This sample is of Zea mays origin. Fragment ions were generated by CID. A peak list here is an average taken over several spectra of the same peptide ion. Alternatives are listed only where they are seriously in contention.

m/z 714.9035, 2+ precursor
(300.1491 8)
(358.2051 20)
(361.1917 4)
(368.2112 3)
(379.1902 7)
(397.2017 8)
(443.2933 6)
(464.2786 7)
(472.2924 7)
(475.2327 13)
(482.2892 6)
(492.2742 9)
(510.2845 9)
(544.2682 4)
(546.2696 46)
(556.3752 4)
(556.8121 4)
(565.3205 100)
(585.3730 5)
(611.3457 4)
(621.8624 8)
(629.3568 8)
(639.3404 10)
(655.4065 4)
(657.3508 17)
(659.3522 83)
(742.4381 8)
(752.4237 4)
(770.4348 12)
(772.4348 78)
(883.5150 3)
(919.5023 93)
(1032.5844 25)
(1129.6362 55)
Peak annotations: 361.1917 y2 | 475.2327 y3 | 546.2696 y4 | 659.3522 y5 | 772.4348 y6 | 919.5023 y7 | 1032.5844 y8 | 1129.6362 y9 | 565.3205 y9++ | 621.8624 y10++ | 300.1491 b3 | 397.2017 b4 | 510.2845 b5 | 657.3508 b6 | 770.4348 b7 | 883.5150 b8 | 556.8121 y9-NH3++ | 379.1902 b4-H2O | 492.2742 b5-H2O | 639.3404 b6-H2O | 752.4237 b7-H2O | 482.2892 a5 | 629.3568 a6 | 742.4381 a7 | 358.2051 int PLF | 655.4065 int PLFILA
Suggested sequence: EGLPLFILANWR (secure, 99%)
Modifications: none
Share of listed intensity explained: 94%
Bonds covered: 9 of 11